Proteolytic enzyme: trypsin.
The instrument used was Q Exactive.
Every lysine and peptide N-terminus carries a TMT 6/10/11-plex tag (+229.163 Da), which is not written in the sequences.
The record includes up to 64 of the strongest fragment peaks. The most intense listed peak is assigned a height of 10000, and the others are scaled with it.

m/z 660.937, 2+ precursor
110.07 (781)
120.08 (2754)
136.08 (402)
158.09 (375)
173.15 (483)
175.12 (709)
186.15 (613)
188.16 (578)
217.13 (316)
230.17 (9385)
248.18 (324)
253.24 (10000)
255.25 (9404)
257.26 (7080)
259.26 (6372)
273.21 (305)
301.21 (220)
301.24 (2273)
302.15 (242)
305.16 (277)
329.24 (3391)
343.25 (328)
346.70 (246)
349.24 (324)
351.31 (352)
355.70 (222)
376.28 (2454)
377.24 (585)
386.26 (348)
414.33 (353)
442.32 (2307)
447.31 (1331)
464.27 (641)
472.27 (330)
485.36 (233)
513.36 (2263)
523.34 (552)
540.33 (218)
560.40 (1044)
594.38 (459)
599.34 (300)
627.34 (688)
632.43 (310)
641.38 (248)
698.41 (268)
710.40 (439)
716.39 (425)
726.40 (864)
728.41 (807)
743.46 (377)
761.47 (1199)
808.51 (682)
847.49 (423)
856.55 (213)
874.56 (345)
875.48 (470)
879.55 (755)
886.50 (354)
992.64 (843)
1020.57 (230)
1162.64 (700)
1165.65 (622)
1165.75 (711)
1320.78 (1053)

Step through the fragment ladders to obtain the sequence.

The neutral mass of the precursor (m/z 660.937, 2+) is 1319.859 Da.

In the y series, reading runs from the C-terminus and begins at water plus a proton (19.018):
y1 376.28: +357.26 = K(+229.16)
y2 447.31: +71.03 = A
y3 560.40: +113.09 = L/I
y5 808.51: +248.11 = a gap that could be F + T
y6 879.55: +71.04 = A
y7 992.64: +113.09 = L/I
Step from the last y ion to MH+: 328.23 = V with the terminal +229.16

b ions, from the N-terminus, starting at a proton (1.007):
b1 329.24: +328.23 = V with the terminal +229.16
b2 442.32: +113.08 = L/I
b3 513.36: +71.04 = A
b5 761.47: +248.11 = a gap that could be F + T
b6 874.56: +113.09 = L/I
Interval from the last b ion to the full peptide (MH+ less H2O): 428.30 = a gap that could be A + K(+229.16)

Together the steps give VLA<gap 248.11>LAK, with each open stretch written as its mass. Read L as L or I.

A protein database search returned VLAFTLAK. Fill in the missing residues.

248.11 Da is FT, whose residues add up to 248.116.
Calculated mass 1319.858 Da; observed 1319.859 Da.

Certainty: 99%
Fragment ions: 120.08 is imm(F), 230.17 is tag ion, 301.24 is a1, 329.24 is b1, 376.28 is y1, 414.33 is a2, 442.32 is b2, 447.31 is y2, 485.36 is a3, 513.36 is b3, 560.40 is y3, 743.46 is b5-18, 761.47 is b5, 808.51 is y5, 856.55 is b6-18, 874.56 is b6, 879.55 is y6, 992.64 is y7